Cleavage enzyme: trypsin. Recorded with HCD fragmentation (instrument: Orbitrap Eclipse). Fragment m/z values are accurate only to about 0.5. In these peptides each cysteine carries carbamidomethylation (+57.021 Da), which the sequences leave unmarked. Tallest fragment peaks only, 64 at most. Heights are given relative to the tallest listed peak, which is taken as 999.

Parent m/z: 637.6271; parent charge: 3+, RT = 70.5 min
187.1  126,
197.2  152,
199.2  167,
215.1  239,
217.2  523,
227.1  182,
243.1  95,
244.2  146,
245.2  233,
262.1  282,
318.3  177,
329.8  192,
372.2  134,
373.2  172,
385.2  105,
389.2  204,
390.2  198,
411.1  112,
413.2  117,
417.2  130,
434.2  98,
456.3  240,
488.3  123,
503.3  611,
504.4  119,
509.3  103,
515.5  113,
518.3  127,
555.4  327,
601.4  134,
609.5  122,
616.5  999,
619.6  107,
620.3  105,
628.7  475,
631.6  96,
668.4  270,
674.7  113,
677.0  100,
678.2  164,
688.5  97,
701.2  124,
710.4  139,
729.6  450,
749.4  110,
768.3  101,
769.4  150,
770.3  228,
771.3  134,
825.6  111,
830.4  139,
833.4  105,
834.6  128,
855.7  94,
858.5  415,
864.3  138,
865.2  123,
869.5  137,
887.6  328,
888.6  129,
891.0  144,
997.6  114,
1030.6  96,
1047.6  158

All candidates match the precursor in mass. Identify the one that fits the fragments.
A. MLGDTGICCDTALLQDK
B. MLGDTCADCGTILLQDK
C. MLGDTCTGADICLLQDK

B, peptide MLGDTCADCGTILLQDK. Matched b and y ions stand at 9 for A, 14 for B and 8 for C.

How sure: confident, 99%
Explained peaks: y2 262.1, y3 390.2, y4 503.3, y5 616.5, y6 729.6, y7 830.4, y8 887.6, y9 1047.6, b2 245.2, b4 417.2, b5 518.3, b6 678.2, b7 749.4, b8 864.3, y2-H2O 244.2, y3-H2O 372.2, y3-NH3 373.2, y9-NH3 1030.6, b2-H2O 227.1, a2 217.2, a4 389.2, y4 13C 504.4, y8 13C 888.6